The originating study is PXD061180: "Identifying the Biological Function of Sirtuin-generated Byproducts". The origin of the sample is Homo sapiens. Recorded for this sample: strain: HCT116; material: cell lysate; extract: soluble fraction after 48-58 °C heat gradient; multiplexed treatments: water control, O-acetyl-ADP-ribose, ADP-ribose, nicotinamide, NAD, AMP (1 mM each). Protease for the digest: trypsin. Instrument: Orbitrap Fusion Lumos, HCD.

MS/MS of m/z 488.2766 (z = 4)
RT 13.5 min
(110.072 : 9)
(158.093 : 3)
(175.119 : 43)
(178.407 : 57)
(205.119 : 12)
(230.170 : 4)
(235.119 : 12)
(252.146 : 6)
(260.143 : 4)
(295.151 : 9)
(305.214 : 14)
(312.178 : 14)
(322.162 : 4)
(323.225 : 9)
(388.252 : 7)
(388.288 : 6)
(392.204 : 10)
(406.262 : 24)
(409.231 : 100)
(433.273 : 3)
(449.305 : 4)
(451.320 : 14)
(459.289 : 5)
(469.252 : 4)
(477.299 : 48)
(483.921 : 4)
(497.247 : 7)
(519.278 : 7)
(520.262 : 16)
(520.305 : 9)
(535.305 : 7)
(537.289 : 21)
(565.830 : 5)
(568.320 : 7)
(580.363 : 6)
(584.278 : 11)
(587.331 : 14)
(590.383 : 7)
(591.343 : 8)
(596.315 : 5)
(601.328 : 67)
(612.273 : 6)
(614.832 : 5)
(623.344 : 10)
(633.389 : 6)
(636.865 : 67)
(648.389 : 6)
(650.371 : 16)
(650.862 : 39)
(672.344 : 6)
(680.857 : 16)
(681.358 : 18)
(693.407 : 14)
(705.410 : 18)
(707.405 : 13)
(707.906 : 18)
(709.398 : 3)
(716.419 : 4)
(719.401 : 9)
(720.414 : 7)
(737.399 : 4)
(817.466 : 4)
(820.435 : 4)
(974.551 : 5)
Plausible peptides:
- (tmtpro)-TALDDRPQVLQPHR [0.99]
Modifications: a TMTpro tag on the N-terminus | Elemental formula: C78[13C]7H141N25[15N]2O25 | Calculated mass: 1949.0767 Da | Intensity explained: 66% | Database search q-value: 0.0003 | Stretches of unproven order: P7-Q8
Peak annotations:
175.119 → y1
312.178 → y2
409.231 → y3
205.119 → y3(2+)
537.289 → y4
650.371 → y5
974.551 → y8
565.830 → y9(2+)
623.344 → y10(2+)
680.857 → y11(2+)
737.399 → y12(2+)
406.262 → b1
477.299 → b2
590.383 → b3
705.410 → b4
820.435 → b5
601.328 → b8(2+)
650.862 → b9(2+)
707.405 → b10(2+)
158.093 → y1-17
295.151 → y2-17
392.204 → y3-17
519.278 → y4-18
520.262 → y4-17
614.832 → y10-17(2+)
672.344 → y11-17(2+)
459.289 → b2-18
449.305 → a2
235.119 → int PH
497.247 → int DRPQ
110.072 → imm H
305.214 → whole tag
681.358 → y11(2+) iso1
707.906 → b10(2+) iso1